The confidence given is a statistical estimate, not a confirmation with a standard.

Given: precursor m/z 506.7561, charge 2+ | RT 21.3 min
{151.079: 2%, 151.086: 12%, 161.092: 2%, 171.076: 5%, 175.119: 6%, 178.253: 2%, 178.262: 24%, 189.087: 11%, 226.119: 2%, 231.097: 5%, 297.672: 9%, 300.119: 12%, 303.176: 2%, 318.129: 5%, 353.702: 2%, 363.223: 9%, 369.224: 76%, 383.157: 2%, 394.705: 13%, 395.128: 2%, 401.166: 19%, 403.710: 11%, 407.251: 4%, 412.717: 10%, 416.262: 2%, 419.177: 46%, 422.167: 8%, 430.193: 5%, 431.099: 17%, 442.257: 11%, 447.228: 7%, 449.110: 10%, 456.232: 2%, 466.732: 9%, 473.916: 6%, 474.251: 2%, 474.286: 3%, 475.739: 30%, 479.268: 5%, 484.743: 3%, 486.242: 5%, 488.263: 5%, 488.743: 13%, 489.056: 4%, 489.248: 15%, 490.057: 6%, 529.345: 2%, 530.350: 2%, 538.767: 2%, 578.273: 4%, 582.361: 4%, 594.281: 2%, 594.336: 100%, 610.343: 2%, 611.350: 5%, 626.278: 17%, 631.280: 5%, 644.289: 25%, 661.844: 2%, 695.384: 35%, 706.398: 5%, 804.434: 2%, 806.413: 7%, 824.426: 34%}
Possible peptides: {"TSETPQPPR": 0.99}
Theoretical neutral mass: 1011.4985 Da
Precursor mass error: -0.9 ppm
Intensity explained: 62%
Cleavages seen: 6 of 8
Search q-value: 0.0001
Species: Homo sapiens
Peak identities: 161.092 (a(2)); 171.076 (b(2)-H2O); 175.119 (y(1)); 189.087 (b(2)); 226.119 (PQ internal); 231.097 (ET internal); 297.672 (y(5)(2+)); 300.119 (b(3)-H2O); 318.129 (b(3)); 369.224 (y(3)); 401.166 (b(4)-H2O); 403.710 (y(7)-H2O(2+)); 412.717 (y(7)(2+)); 419.177 (b(4)); 447.228 (y(8)-H2O(2+)); 456.232 (y(8)(2+)); 594.336 (y(5)); 626.278 (b(6)-H2O); 644.289 (b(6)); 695.384 (y(6)); 806.413 (y(7)-H2O); 824.426 (y(7))

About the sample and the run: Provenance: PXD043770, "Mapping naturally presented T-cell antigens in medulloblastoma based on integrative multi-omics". The analysed material came from Homo sapiens. Sample conditions: material: brain tumor tissue; clinical group: medulloblastoma; extract: HLA class I immunoprecipitation (W6/32). The workflow contained no protease digestion step. Tandem mass spectra were obtained on Orbitrap Fusion Lumos by means of CID fragmentation.